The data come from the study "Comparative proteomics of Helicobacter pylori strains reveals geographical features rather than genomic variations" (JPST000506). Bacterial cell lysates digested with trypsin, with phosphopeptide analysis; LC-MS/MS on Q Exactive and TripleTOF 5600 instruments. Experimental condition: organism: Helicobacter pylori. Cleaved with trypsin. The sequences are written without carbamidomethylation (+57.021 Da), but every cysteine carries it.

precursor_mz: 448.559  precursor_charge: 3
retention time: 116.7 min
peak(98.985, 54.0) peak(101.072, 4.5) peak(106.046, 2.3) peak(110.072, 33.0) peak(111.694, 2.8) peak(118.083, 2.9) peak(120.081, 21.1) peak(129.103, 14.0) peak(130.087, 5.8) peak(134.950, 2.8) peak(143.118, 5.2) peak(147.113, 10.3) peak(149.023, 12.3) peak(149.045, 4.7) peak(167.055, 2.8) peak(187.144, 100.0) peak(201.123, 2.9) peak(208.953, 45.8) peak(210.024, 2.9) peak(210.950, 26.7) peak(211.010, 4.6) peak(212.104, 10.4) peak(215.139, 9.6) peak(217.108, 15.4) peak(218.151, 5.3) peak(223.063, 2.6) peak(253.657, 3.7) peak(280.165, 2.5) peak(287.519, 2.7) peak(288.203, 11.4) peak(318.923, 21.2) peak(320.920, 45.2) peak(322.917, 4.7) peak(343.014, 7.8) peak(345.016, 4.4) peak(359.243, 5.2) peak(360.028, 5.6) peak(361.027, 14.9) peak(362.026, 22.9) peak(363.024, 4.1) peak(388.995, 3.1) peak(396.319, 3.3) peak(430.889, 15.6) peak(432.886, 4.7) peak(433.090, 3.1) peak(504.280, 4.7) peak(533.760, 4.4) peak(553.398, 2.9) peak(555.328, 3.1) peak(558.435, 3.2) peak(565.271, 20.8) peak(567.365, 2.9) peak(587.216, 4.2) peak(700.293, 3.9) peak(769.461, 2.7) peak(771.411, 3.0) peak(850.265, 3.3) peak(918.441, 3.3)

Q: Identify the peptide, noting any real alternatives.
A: TLPNM(ox)DTSLHAK - 99%

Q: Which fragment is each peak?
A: [(147.113, "y1+"), (218.151, "y2+"), (555.328, "y5+"), (771.411, "y7+"), (918.441, "y8+"), (565.271, "y10++"), (215.139, "b2+"), (129.103, "y1-H2O+"), (130.087, "y1-NH3+"), (201.123, "y2-NH3+"), (187.144, "a2+"), (110.072, "imm. H")]

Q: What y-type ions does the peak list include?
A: y1, y2, y5, y7, y8 and y10.

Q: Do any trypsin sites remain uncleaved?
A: None.